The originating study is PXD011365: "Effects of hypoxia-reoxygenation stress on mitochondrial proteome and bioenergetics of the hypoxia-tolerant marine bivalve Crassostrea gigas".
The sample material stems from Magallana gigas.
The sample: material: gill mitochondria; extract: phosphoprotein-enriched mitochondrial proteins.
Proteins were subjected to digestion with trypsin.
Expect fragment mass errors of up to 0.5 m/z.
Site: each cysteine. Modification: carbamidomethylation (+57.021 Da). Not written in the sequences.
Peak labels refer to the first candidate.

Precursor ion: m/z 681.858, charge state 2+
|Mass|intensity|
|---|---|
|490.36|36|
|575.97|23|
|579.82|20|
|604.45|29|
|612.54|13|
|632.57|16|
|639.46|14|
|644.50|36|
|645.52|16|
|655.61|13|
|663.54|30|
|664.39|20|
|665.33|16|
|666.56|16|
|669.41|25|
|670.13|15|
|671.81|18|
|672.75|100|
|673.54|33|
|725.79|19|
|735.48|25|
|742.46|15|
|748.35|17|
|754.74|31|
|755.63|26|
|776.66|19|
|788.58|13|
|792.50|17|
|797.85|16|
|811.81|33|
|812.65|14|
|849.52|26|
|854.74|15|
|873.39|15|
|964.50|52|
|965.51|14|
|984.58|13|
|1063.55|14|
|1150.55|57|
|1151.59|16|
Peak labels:
  490.36 y4
  604.45 y5
  735.48 y6
  849.52 y7
  964.50 y8
  1063.55 y9
  1150.55 y10
  575.97 y10^2
  632.57 y11^2
  873.39 b8
  742.46 b7-NH3
  672.75 precursor-H2O^2
  965.51 y8 iso1
  1151.59 y10 iso1
Putative peptide: VLSVDNMNPFVK (99%)
Modified residues: none
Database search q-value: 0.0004